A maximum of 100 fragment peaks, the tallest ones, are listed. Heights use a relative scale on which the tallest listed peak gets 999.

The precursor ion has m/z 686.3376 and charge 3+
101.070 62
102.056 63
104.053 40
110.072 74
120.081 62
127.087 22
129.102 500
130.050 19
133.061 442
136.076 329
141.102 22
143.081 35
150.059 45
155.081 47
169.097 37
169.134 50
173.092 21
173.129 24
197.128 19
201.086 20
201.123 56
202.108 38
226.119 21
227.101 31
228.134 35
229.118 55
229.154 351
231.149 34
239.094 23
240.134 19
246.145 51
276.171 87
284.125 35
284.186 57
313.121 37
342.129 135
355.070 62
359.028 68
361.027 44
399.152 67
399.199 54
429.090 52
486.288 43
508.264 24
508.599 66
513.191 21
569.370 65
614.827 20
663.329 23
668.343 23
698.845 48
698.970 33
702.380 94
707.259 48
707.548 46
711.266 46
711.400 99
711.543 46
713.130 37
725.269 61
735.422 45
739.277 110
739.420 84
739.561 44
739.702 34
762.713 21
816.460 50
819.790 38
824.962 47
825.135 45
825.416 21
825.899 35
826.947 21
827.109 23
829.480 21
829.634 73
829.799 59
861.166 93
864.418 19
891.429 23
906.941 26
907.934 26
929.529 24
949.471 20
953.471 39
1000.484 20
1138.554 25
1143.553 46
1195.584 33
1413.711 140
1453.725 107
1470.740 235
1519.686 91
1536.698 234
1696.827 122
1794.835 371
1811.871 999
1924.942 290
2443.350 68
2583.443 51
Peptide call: KFPGIKHEYQANGPEDLN - probable
Formula: C92H137N25O29
Monoisotopic mass: 2056.0014 Da
Mass error: -5.1 ppm
From protein: Destrin (Dstn, Q9R0P5)
Protein positions: 127-144
Observed mass: 2055.991 Da
Interpreted peaks: y1 at 133.061, y2 at 246.145, y16 2+ at 891.429, b2 at 276.171, b10 2+ at 614.827, b12 at 1413.711, b13 at 1470.740, b15 at 1696.827, b16 at 1811.871, b17 at 1924.942, y2-H2O at 228.134, y2-NH3 at 229.118, b12-NH3 2+ at 698.845, b13-NH3 at 1453.725, b16-NH3 at 1794.835, internal PG-CO at 127.087, internal PG at 155.081, internal PE at 227.101, internal GPE at 284.125, internal PED at 342.129, internal GPED at 399.152, immonium Q at 101.070, immonium E at 102.056, immonium H at 110.072, immonium F at 120.081, immonium Y at 136.076

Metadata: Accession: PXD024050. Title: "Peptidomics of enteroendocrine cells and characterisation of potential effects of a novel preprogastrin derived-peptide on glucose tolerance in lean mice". This one is from Mus musculus. The experiment did not involve protease digestion of the sample. Instrument | Q Exactive.